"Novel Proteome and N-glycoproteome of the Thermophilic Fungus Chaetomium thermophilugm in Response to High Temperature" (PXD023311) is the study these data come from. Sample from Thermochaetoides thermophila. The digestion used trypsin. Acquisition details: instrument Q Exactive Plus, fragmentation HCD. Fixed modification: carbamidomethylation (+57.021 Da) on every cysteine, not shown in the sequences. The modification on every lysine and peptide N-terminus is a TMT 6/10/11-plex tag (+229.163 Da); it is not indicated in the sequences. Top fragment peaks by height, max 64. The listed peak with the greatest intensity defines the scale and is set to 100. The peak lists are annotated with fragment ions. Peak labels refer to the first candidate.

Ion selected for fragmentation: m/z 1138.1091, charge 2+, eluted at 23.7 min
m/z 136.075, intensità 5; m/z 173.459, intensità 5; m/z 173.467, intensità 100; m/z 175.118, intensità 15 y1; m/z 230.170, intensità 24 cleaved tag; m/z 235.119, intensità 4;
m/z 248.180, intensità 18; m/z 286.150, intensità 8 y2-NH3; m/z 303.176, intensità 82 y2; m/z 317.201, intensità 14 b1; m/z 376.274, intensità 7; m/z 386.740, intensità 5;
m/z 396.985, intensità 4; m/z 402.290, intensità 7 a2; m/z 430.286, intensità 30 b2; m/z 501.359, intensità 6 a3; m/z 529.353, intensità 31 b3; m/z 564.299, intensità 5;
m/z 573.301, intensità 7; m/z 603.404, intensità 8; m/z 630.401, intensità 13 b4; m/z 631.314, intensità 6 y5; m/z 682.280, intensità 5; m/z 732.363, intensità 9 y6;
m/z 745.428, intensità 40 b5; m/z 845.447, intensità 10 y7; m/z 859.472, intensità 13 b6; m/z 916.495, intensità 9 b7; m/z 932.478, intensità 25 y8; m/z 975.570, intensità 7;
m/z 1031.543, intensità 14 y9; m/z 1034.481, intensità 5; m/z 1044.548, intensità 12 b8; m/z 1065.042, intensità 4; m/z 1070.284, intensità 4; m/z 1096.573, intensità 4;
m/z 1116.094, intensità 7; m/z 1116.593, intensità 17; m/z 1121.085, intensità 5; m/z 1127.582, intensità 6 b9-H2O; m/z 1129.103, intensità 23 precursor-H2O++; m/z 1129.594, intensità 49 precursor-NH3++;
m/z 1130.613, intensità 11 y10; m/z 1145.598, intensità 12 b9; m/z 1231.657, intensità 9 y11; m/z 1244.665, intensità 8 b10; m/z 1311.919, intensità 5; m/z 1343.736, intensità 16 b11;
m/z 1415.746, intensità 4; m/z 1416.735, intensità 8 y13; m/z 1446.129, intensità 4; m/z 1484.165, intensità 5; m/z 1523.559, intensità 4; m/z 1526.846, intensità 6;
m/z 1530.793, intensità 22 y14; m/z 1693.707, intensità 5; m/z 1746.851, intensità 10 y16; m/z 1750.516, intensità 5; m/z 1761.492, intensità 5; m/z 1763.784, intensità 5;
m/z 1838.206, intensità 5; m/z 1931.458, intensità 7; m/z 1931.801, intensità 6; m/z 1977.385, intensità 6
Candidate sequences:
#1 SLVTDNGQTVVSLTNVDQR, probability 0.99
Modified residues: only the fixed ones
Elemental formula: C92[13C]4H164N27[15N]O35
Monoisotopic mass: 2274.2018 Da
Share of listed intensity explained: 64%
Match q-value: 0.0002
Measured neutral mass: 2274.204 Da
Residues whose order the peaks leave open: N15-D17